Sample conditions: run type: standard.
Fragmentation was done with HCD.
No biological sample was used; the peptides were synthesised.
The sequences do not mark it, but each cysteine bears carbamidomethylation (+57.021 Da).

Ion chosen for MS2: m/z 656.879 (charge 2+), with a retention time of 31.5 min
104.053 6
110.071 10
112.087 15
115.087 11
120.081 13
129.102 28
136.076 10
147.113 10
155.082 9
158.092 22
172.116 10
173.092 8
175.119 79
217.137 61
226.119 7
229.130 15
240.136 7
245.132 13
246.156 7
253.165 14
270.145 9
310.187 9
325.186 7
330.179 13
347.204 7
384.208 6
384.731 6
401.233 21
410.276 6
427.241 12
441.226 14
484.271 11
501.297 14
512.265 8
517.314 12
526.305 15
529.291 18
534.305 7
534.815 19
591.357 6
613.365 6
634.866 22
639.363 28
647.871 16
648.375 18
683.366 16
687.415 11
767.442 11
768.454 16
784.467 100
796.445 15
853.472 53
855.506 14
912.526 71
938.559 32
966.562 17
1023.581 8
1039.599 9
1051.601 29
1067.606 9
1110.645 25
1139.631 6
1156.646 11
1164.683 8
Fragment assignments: y1 +R at 175.119; y2 +A at 246.156; y3 +T at 347.204; y5 +GL at 517.314; y7 +GL at 687.415; y8 +P at 784.467; y9 +A at 855.506; y10 +G at 912.526; y11++ +R at 534.815; y12++ +L at 591.357; b2 +ML at 245.132; b3 +R at 401.233; b5 +GA at 529.291; b7 +PG at 683.366; b8 +L at 796.445; b9 +G at 853.472; b9++ at 427.241; b10 +L at 966.562; b11 +T at 1067.606; b11++ at 534.305; y1-NH3 at 158.092; y2-NH3 at 229.130; y3-NH3 at 330.179; y6-NH3 at 613.365; y8-NH3 at 767.442; y11-NH3 at 1051.601; y11-NH3++ at 526.305; y12-NH3 at 1164.683; b3-NH3 at 384.208; b4-NH3 at 441.226; b5-NH3 at 512.265; a2 at 217.137; a5 at 501.297; a8 at 768.454; a10 at 938.559; prec-H2O++ at 647.871; int. PG at 155.082; int. TA at 173.092; int. GAP at 226.119; int. PGLG at 325.186; Imm-M at 104.053; Imm-R-NH3 at 112.087; prec-H2O++ isotope at 648.375
Proposed peptide: MLRGAPGLGLTAR (very strong, 99%)
Elemental formula: C56H101N19O15S
Calculated mass: 1311.7445 Da
Intensity explained: 77%
Bonds covered: 12 of 12
Measured neutral mass: 1311.743 Da